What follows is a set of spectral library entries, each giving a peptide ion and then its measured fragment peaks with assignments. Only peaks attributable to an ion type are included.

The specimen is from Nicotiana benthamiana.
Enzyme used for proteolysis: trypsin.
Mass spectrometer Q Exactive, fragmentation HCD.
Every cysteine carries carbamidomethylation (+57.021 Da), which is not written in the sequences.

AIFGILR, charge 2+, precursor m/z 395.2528
mass=157.1332;height=0.555 = a_2
mass=158.0916;height=0.025 = y_1-NH3
mass=171.1122;height=0.013 = internal GI
mass=175.1186;height=0.151 = y_1
mass=185.1283;height=0.114 = b_2
mass=205.0974;height=0.016 = internal FG
mass=271.1751;height=0.066 = y_2-NH3
mass=288.2022;height=0.049 = y_2
mass=303.1928;height=0.021 = y_5 2+
mass=318.1799;height=0.058 = internal IFG
mass=401.2865;height=0.041 = y_3
mass=458.3074;height=0.331 = y_4
mass=588.3492;height=0.045 = y_5-NH3
mass=605.3751;height=1.000 = y_5
Estimated confidence: 95%

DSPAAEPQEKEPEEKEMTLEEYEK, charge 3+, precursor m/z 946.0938
mass=169.0968;height=0.134 = internal PA
mass=175.0715;height=0.109 = a_2
mass=240.1335;height=0.159 = internal PAA
mass=258.1444;height=0.076 = y_2-H2O
mass=276.1547;height=0.070 = y_2
mass=282.1077;height=0.130 = b_3-H2O
mass=300.1177;height=0.041 = b_3
mass=353.1494;height=0.042 = b_4-H2O
mass=355.1597;height=0.061 = internal EPQ
mass=369.1759;height=0.255 = internal PAAE
mass=371.1559;height=0.183 = b_4
mass=397.1834;height=0.054 = y_6-NH3 2+
mass=424.1810;height=0.069 = b_5-H2O
mass=439.2172;height=0.092 = y_3
mass=442.1924;height=0.204 = b_5
mass=483.2567;height=0.041 = internal PQEK
mass=518.2239;height=0.075 = internal EKEM
mass=553.2247;height=0.092 = b_6-H2O
mass=568.2586;height=0.093 = y_4
mass=571.2343;height=0.165 = b_6
mass=594.2853;height=0.050 = internal PAAEPQ
mass=612.3017;height=0.104 = internal PQEKE
mass=650.2993;height=0.136 = y_10 2+
mass=697.3006;height=0.079 = y_5
mass=714.8284;height=0.069 = y_11 2+
mass=715.3275;height=0.102 = y_11 2+ M+1
mass=793.3634;height=0.059 = y_6-NH3
mass=810.3840;height=0.074 = y_6
mass=827.8778;height=0.205 = y_13 2+
mass=878.7415;height=0.608 = y_22 3+
mass=907.7563;height=0.062 = y_23 3+
mass=911.4321;height=0.127 = y_7
mass=940.0876;height=0.089 = prec-H2O 3+
mass=956.4464;height=0.057 = y_15 2+
mass=963.4346;height=0.038 = b_17 2+
mass=1020.9672;height=0.051 = y_16 2+
mass=1042.4771;height=0.170 = y_8
mass=1076.4895;height=0.041 = y_17-NH3 2+
mass=1124.5270;height=0.053 = y_18-H2O 2+
mass=1125.0287;height=0.096 = y_18-H2O 2+ M+1
mass=1133.5240;height=1.000 = y_18 2+
mass=1171.5190;height=0.166 = y_9
mass=1182.5227;height=0.098 = b_11
mass=1189.0283;height=0.108 = y_19-H2O 2+
mass=1189.5477;height=0.171 = y_19-NH3 2+
mass=1198.0527;height=0.186 = y_19 2+
mass=1224.5697;height=0.039 = y_20-H2O 2+
mass=1233.5715;height=0.190 = y_20 2+
mass=1269.0869;height=0.152 = y_21 2+
mass=1281.5906;height=0.044 = y_10-H2O
mass=1299.6085;height=0.075 = y_10
mass=1317.5975;height=0.086 = y_22 2+
mass=1654.7574;height=0.193 = y_13
mass=1783.7860;height=0.039 = y_14
Estimated confidence: 99%

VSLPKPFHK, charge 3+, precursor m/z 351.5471
mass=159.1133;height=0.191 = a_2
mass=187.1074;height=0.190 = b_2
mass=216.1224;height=0.084 = y_3 2+
mass=266.1613;height=0.135 = y_2-H2O
mass=284.1701;height=0.214 = y_2
mass=377.2243;height=0.511 = y_6 2+
mass=382.1872;height=0.175 = internal PFH
mass=433.7625;height=0.054 = y_7 2+
mass=510.2829;height=0.240 = y_4-H2O
mass=528.2931;height=1.000 = y_4
mass=607.3348;height=0.145 = internal PKPFH
mass=656.3865;height=0.108 = y_5
mass=753.4399;height=0.570 = y_6
Estimated confidence: 99%

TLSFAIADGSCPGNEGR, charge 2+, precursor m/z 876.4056
mass=175.1180;height=0.121 = y_1
mass=185.1283;height=0.063 = internal AI
mass=187.1440;height=0.199 = a_2
mass=197.1275;height=0.055 = b_2-H2O
mass=201.1231;height=0.036 = internal LS
mass=207.1118;height=0.062 = internal SF-CO
mass=215.1392;height=0.193 = b_2
mass=216.0968;height=0.046 = internal NE-CO
mass=232.1384;height=0.098 = y_2
mass=235.1068;height=0.108 = internal SF
mass=244.0921;height=0.037 = internal NE
mass=284.1602;height=0.117 = b_3-H2O
mass=302.1717;height=0.072 = b_3
mass=306.1440;height=0.137 = internal SFA
mass=419.2265;height=0.067 = internal LSFA
mass=431.2272;height=0.101 = b_4-H2O
mass=502.2665;height=0.284 = b_5-H2O
mass=520.2775;height=0.136 = b_5
mass=615.3544;height=0.065 = b_6-H2O
mass=629.3007;height=0.335 = y_6
mass=633.3669;height=0.044 = b_6
mass=789.3326;height=0.136 = y_7
mass=916.3647;height=0.050 = y_9-NH3
mass=933.3828;height=0.521 = y_9
mass=1048.4093;height=0.518 = y_10
mass=1119.4435;height=1.000 = y_11
mass=1232.5259;height=0.473 = y_12
mass=1303.5596;height=0.246 = y_13
mass=1450.6405;height=0.078 = y_14
mass=1537.6650;height=0.135 = y_15
Estimated confidence: 99%

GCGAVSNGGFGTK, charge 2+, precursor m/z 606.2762
mass=171.1120;height=0.045 = internal AV
mass=190.0641;height=0.111 = a_2
mass=218.0595;height=0.181 = b_2
mass=228.1337;height=0.046 = internal GAV
mass=230.1513;height=0.034 = y_2-H2O
mass=248.1603;height=0.210 = y_2
mass=258.1453;height=0.037 = internal AVS
mass=275.0803;height=0.369 = b_3
mass=289.0960;height=0.044 = internal CGA
mass=305.1818;height=0.089 = y_3
mass=318.1216;height=0.138 = a_4
mass=346.1176;height=0.166 = b_4
mass=417.1910;height=0.081 = a_5
mass=445.1856;height=0.039 = b_5
mass=452.2498;height=0.080 = y_4
mass=566.2903;height=0.223 = y_6
mass=680.3383;height=0.116 = y_7
mass=767.3683;height=1.000 = y_8
mass=848.4273;height=0.057 = y_9-H2O
mass=866.4367;height=0.604 = y_9
mass=937.4661;height=0.216 = y_10
mass=976.4906;height=0.115 = y_11-H2O
mass=977.4672;height=0.074 = y_11-NH3
mass=994.4948;height=0.688 = y_11
Estimated confidence: 99%